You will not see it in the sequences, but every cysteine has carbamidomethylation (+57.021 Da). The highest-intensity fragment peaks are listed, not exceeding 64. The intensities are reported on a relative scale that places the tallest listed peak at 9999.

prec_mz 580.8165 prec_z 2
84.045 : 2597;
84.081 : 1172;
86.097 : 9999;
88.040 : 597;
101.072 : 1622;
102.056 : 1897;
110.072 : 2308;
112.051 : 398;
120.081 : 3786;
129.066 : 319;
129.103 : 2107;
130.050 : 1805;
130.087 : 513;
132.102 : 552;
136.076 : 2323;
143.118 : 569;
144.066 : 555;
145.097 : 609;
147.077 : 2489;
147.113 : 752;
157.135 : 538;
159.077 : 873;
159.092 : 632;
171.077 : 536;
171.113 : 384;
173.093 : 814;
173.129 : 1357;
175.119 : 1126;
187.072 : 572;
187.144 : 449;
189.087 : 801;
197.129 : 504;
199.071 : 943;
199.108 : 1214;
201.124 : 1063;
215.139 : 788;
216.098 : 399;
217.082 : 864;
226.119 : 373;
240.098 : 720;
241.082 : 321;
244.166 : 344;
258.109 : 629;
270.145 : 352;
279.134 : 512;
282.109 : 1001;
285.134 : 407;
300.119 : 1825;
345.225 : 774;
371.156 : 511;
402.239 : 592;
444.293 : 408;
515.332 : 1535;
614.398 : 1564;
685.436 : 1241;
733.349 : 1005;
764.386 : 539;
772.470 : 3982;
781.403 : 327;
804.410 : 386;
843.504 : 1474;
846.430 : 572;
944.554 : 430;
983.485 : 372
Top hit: DTTASAVAVGLR
Probability correct: 99%
Modified residues: none; Calculated monoisotopic mass: 1159.6197 Da; From protein: Trifunctional enzyme subunit alpha, mitochondrial (Hadha, Q8BMS1); Residues: 520-531; Protein's organism: Mus musculus; Measured neutral mass: 1159.618 Da; Order not shown by the fragments: D1-T2, G10-L11
Ion assignments: {"86.097": "immonium L/I", "772.470": "y8", "300.119": "b3-H2O", "614.398": "y6", "515.332": "y5", "843.504": "y9", "685.436": "y7", "175.119": "y1", "199.071": "b2-H2O", "217.082": "b2", "189.087": "a2", "345.225": "y3", "88.040": "a1", "371.156": "b4-H2O", "944.554": "y10", "444.293": "y4"}

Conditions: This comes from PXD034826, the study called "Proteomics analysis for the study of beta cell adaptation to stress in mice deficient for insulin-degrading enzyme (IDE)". Sample: Mus musculus. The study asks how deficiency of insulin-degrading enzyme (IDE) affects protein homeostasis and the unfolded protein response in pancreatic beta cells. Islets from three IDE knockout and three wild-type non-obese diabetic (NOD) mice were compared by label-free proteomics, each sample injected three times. Conditions of this sample: strain: NOD; material: pancreatic islets. Protein digestion was performed with trypsin. These spectra were measured on timsTOF. Multiply charged fragments may be listed at their singly charged m/z, since the data were charge-deconvoluted.